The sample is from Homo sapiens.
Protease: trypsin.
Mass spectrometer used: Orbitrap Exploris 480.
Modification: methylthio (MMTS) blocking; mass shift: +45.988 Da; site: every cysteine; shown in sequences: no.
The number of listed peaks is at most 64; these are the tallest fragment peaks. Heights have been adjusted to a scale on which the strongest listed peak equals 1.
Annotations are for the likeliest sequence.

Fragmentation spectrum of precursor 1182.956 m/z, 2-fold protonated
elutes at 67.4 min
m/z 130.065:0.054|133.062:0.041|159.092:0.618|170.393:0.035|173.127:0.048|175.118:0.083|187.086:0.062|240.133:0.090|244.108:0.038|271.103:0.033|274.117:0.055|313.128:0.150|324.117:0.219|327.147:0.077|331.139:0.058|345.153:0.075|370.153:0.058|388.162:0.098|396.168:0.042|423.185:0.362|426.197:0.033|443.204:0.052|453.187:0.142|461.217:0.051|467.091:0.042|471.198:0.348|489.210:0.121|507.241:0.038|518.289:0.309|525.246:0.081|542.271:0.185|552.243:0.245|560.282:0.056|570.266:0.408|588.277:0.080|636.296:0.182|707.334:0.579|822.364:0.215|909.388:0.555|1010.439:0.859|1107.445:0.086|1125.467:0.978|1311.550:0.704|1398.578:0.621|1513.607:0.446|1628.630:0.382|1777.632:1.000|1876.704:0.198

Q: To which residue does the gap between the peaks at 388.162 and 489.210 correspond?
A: The step is 101.048; threonine (T) has residue mass 101.048 and matches it.

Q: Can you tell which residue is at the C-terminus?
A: R, that is, arginine.

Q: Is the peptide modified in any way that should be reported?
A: No modifications to list.

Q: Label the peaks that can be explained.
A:
* 175.118 = y1 +R
* 324.117 = y2 +C
* 423.185 = y3 +V
* 636.296 = y5 +NV
* 707.334 = y6 +A
* 822.364 = y7 +D
* 909.388 = y8 +S
* 1010.439 = y9 +T
* 1125.467 = y10 +D
* 1311.550 = y11 +W
* 1398.578 = y12 +S
* 1513.607 = y13 +D
* 1628.630 = y14 +D
* 1777.632 = y15 +C
* 1876.704 = y16 +V
* 331.139 = b3 +GSW
* 388.162 = b4 +G
* 489.210 = b5 +T
* 588.277 = b6 +V
* 1107.445 = y10-H2O
* 313.128 = b3-H2O
* 370.153 = b4-H2O
* 471.198 = b5-H2O
* 570.266 = b6-H2O
* 461.217 = a5
* 560.282 = a6
* 244.108 = int(WG)
* 274.117 = int(SW)
* 467.091 = int(CDDS)
* 159.092 = imm(W)

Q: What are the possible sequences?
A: GSWGTVCDDSWDTSDANVVCR - 0.99